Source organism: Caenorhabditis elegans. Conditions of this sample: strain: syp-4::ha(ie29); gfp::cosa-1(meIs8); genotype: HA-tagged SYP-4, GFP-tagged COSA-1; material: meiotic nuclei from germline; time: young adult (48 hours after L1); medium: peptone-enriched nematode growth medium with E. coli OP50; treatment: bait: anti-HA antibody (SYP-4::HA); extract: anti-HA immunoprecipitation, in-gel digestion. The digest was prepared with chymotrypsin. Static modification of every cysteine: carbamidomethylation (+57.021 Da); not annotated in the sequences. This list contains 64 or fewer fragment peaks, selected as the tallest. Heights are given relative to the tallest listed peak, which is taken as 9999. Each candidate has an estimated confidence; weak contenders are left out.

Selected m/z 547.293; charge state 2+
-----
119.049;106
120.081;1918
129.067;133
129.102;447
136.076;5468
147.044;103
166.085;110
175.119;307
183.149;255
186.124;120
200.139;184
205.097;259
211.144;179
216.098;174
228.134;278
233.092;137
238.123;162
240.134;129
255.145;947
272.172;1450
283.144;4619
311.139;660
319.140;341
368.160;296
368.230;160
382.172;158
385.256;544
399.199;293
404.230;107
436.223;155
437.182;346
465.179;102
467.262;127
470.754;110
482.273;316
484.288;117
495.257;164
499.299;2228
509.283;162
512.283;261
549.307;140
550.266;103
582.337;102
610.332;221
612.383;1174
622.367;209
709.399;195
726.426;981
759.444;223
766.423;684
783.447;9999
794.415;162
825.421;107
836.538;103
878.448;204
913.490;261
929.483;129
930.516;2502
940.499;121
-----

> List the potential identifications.
YFGNINLPR
ID confidence: almost certain

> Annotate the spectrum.
y(7)+ (783.45), Y immonium (136.08), a(2)+ (283.14), y(8)+ (930.52), y(4)+ (499.30), F immonium (120.08), y(2)+ (272.17), y(5)+ (612.38), y(6)+ (726.43), y(2)-NH3+ (255.15), y(7)-NH3+ (766.42), b(2)+ (311.14), y(3)+ (385.26), internal-FGN (319.14), y(4)-NH3+ (482.27), y(1)+ (175.12), b(3)+ (368.16), internal-GNIN (399.20), internal-NI (228.13), y(8)-NH3+ (913.49), internal-FG (205.10), internal-LP-CO (183.15), y(6)-NH3+ (709.40), internal-NI-CO (200.14), internal-LP (211.14), y(3)-NH3+ (368.23), b(4)-NH3+ (465.18)

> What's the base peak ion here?
It is y(7)+ at m/z 783.447: the last 7 residues (GNINLPR), charge 1+.